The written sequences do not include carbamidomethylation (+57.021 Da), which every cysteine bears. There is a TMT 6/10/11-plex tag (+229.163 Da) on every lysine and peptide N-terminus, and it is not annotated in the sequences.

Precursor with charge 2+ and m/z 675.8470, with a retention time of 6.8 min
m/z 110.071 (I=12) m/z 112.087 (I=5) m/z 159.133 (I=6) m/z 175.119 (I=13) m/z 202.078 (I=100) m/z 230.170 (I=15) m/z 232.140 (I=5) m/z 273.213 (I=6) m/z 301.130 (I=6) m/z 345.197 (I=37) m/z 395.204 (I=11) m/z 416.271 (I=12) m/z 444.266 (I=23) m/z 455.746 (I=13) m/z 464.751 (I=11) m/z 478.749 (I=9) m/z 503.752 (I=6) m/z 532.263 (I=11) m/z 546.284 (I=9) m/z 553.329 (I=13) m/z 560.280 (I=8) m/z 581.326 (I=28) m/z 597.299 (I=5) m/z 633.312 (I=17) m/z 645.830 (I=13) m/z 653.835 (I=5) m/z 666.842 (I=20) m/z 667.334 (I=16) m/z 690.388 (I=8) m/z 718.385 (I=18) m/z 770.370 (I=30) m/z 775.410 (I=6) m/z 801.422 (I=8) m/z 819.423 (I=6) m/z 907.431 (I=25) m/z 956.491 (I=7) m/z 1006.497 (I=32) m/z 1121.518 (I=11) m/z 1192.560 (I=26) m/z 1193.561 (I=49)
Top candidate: DVHHTHYGR
Assignment confidence: 99%
Elemental formula: C56[13C]4H88N19[15N]O16
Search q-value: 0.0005
Measured neutral mass: 1349.679 Da
Matched peaks: 345.197 b1, 1006.497 y8, 770.370 y6, 581.326 b3, 907.431 y7, 444.266 b2, 666.842 precursor-H2O++, 718.385 b4, 633.312 y5, 667.334 precursor-NH3++, 230.170 intact tag, 175.119 y1, 553.329 a3, 416.271 a2, 110.071 imm H, 532.263 y4, 395.204 y3, 478.749 b6++, 690.388 a4, 560.280 b7++, 801.422 b5-H2O, 956.491 b6, 503.752 y8++, 301.130 internal-HY, 112.087 imm R-NH3, 232.140 y2

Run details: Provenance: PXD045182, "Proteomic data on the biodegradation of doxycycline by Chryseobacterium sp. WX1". Species sampled: Chryseobacterium sp. P567. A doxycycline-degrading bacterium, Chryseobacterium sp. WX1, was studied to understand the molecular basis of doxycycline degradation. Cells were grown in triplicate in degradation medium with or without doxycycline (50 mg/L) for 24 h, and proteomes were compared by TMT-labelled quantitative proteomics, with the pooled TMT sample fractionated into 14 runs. Cells lysed in 8 M urea/1% SDS with sonication, BCA quantified, reduced, alkylated, digested; peptides TMT-labelled, pooled, fractionated by high-pH C18 UPLC; fractions analysed on Orbitrap Exploris 480. Experimental condition: strain: WX1; material: cells; time: 24 h; medium: doxycycline degradation medium. Digested with trypsin. Which instrument and fragmentation? Orbitrap Exploris 480 and HCD.